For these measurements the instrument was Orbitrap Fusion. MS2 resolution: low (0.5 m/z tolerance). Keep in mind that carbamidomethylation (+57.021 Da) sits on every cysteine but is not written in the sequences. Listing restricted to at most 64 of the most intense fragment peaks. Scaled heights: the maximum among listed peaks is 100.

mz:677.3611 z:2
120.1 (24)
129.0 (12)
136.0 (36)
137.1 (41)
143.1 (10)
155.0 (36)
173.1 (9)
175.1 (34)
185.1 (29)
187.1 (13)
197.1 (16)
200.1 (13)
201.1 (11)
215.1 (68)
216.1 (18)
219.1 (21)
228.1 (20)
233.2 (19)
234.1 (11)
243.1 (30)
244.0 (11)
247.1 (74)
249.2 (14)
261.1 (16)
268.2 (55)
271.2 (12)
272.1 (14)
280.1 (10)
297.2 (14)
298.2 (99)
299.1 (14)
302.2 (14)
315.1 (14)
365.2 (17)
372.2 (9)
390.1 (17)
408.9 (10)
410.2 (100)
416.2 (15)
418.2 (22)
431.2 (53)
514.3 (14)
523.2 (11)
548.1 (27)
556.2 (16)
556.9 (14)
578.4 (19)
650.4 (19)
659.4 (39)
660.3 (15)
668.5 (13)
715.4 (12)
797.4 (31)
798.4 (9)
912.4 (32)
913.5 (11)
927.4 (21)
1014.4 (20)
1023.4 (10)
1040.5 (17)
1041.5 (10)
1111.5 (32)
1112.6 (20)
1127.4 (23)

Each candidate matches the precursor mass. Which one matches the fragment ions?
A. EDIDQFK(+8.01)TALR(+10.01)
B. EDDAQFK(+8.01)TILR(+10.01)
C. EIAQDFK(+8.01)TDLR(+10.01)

C, peptide EIAQDFK(+8.01)TDLR(+10.01). Count of matched b and y ions: 2 for A, 3 for B and 11 for C.

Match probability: 0.99
What each peak is: imm F 120.1 | y1 185.1 | a2 215.1 | b2 243.1 | y2-H2O 280.1 | y2 298.2 | y4 514.3 | y9 2+ 556.2 | y5 650.4 | p-H2O 2+ 668.5 | y6 797.4 | y6 13C 798.4 | y7 912.4 | y7 13C 913.5 | y8 1040.5 | y8 13C 1041.5 | y9 1111.5 | y9 13C 1112.6